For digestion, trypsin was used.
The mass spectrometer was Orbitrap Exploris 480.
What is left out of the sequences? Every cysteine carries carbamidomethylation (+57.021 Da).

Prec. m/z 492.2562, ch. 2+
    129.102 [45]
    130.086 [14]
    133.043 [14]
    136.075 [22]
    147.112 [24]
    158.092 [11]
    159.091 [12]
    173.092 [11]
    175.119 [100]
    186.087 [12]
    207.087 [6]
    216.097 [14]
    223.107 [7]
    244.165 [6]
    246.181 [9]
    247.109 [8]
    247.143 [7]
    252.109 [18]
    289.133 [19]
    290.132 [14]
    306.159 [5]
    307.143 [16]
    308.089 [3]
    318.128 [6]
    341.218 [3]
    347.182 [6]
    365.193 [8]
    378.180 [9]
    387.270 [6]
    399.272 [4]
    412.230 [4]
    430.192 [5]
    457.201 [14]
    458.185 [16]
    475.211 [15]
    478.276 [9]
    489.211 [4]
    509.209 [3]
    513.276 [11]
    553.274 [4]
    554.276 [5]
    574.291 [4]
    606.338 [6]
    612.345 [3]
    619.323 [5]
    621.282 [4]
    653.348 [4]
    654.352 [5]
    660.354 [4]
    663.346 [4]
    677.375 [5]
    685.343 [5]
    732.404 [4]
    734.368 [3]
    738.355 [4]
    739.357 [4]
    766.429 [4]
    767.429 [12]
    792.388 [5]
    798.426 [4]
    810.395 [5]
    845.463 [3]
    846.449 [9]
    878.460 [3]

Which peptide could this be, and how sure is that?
{"HNLLQACK": 0.99}

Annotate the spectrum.
147.112 (y1+); 307.143 (y2+); 378.180 (y3+); 619.323 (y5+); 732.404 (y6+); 846.449 (y7+); 252.109 (b2+); 365.193 (b3+); 478.276 (b4+); 606.338 (b5+); 677.375 (b6+); 129.102 (y1-H2O+); 130.086 (y1-NH3+); 289.133 (y2-H2O+); 489.211 (y4-NH3+); 347.182 (b3-H2O+); 341.218 (int NLL); 133.043 (imm(C(cam)))

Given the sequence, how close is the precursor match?
Theoretical m/z 492.2582; mass error -4.1 ppm.

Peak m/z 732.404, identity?
m/z 732.404 is y6+: the last 6 residues (LLQACK), charge 1+.

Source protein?
Structural maintenance of chromosomes protein 1A (SMC1A, Q14683, Homo sapiens), residues 927 to 934 (shared; other genes: 1).

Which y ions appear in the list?
y1, y2, y3, y5, y6 and y7.